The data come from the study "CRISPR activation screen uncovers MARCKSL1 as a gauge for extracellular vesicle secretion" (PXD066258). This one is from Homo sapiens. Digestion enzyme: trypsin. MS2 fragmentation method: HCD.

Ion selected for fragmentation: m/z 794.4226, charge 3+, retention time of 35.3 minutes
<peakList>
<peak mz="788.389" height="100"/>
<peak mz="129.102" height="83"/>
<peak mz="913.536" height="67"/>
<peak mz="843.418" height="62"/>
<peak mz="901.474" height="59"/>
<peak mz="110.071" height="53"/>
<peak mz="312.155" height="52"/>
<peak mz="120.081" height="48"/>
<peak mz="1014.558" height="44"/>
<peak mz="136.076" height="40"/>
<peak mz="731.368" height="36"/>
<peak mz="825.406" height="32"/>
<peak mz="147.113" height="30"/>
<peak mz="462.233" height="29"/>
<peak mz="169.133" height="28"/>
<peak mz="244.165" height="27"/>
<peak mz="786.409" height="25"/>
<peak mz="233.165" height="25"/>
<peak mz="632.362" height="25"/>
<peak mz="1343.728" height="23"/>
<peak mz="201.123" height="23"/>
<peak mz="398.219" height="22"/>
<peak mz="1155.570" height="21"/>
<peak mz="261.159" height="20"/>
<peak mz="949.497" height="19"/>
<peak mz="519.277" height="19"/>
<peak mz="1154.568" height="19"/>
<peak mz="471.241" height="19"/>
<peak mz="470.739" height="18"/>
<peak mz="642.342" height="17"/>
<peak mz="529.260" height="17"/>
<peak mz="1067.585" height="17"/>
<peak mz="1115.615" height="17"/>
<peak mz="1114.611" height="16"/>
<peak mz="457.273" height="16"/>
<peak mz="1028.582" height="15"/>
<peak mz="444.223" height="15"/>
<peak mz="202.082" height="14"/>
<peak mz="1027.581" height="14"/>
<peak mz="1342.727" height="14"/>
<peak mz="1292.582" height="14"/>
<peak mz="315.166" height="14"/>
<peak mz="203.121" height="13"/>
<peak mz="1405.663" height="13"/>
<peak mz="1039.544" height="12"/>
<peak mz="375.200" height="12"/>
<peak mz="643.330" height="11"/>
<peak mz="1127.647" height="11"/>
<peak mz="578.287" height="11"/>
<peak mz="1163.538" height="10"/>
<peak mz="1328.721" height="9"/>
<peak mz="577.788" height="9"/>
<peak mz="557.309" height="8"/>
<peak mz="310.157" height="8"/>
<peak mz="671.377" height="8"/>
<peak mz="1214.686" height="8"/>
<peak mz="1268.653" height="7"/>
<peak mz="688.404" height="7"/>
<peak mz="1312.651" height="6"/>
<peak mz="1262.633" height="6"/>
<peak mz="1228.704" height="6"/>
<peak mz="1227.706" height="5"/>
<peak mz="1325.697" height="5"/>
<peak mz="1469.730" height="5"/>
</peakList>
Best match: FLHMLSNPVDLSNPAIISSTPK (prob. 99%)
Calculated mass: 2380.2461 Da
Precursor error: -0.0 ppm
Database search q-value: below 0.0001
Protein match: Ral GTPase-activating protein subunit beta (RALGAPB, Q86X10)
Stretches of unproven order: F1-L2, S6-N7, P14-I16, S18-T20
Identified fragments:
147.113	y1
244.165	y2
519.277	y5
632.362	y6
913.536	y9
457.273	y9^2
1027.581	y10
1114.611	y11
1227.706	y12
1342.727	y13
261.159	b2
398.219	b3
529.260	b4
642.342	b5
843.418	b7
470.739	b8^2
1039.544	b9
1154.568	b10
577.788	b10^2
129.102	y1-H2O
1325.697	y13-NH3
825.406	b7-H2O
233.165	a2
201.123	int LS
202.082	int SN
312.155	int PVD
315.166	int LSN
110.071	imm(H)
120.081	imm(F)
471.241	b8^2 13C
578.287	b10^2 13C
1028.582	y10 13C
1115.615	y11 13C
1155.570	b10 13C
1228.704	y12 13C
1343.728	y13 13C